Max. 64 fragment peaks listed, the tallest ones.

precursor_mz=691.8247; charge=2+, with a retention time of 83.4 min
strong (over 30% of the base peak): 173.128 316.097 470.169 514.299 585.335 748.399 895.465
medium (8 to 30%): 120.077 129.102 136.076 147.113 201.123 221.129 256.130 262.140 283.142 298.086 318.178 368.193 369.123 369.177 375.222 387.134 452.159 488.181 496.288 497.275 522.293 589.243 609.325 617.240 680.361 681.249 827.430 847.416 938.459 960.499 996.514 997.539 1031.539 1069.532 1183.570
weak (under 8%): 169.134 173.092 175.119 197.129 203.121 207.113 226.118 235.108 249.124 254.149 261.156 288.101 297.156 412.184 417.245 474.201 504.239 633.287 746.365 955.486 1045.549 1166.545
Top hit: C[Pyro-carbamidomethyl]ATATFYAPVGNK [medium, 70%]
Measured neutral mass: 1381.635 Da
Peak identities: 147.113 -> y1 +K, 261.156 -> y2 +N, 318.178 -> y3 +G, 417.245 -> y4 +V, 514.299 -> y5 +P, 585.335 -> y6 +A, 748.399 -> y7 +Y, 895.465 -> y8 +F, 996.514 -> y9 +T, 316.097 -> b3 +C[Pyro-carbamidomethyl]AT, 387.134 -> b4 +A, 488.181 -> b5 +T, 129.102 -> y1-18, 497.275 -> y5-17, 298.086 -> b3-18, 369.123 -> b4-18, 470.169 -> b5-18, 617.240 -> b6-18, 288.101 -> a3, 169.134 -> int. PV-28, 173.092 -> int. AT, 197.129 -> int. PV, 207.113 -> int. YA-28, 221.129 -> int. TF-28, 235.108 -> int. YA, 249.124 -> int. TF, 254.149 -> int. PVG, 368.193 -> int. PVGN, 412.184 -> int. TFY, 136.076 -> imm(Y)

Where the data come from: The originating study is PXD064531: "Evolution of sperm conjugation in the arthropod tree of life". Digestion was done with trypsin. The instrument in this experiment was Orbitrap Fusion Lumos.